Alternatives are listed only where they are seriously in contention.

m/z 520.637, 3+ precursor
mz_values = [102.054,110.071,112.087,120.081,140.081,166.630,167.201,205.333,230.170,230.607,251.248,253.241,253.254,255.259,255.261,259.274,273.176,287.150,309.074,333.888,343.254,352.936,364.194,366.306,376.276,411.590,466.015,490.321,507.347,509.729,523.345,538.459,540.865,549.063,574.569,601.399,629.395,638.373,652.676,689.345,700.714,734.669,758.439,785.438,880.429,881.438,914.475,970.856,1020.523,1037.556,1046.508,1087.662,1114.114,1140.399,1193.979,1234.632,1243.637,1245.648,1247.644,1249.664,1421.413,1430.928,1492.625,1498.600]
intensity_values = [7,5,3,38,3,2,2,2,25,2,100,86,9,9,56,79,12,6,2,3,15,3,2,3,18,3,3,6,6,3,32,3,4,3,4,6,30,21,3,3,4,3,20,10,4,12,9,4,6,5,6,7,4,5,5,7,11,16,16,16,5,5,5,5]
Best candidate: (tmt)-IFREFDFK(tmt)
Certainty: 99%
Modifications: a TMT 6/10/11-plex tag on the N-terminus and a TMT 6/10/11-plex tag on K8 | Protein match: Uncharacterized protein (MGAL_10B055727, A0A8B6DMB9) | Protein positions: 101-108 | Protein's organism: Mytilus galloprovincialis | Residues whose order the peaks leave open: none
Fragment annotation: 120.08 imm. F | 523.35 y2 | 629.40 b3-NH3 | 230.17 whole tag | 638.37 y3 | 758.44 b4-NH3 | 376.28 y1 | 343.25 b1 | 785.44 y4 | 914.48 y5 | 102.05 imm. E | 490.32 b2 | 1020.52 b6-NH3 | 1037.56 b6 | 112.09 imm. R-NH3

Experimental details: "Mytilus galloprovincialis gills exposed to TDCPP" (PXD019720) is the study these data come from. Sample organism: Mytilus galloprovincialis. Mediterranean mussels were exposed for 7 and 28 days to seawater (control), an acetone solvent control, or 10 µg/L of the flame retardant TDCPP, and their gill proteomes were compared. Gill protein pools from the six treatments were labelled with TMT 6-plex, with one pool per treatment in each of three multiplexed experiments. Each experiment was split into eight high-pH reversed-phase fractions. Sample details: run type: fraction series; material: gills; mixed conditions: control, solvent control (acetone) and TDCPP 10 µg/L at 7 and 28 days; extract: high pH reversed-phase peptide fraction; fraction: fraction 7. The sample was digested using trypsin. MS instrument: LTQ Orbitrap Elite.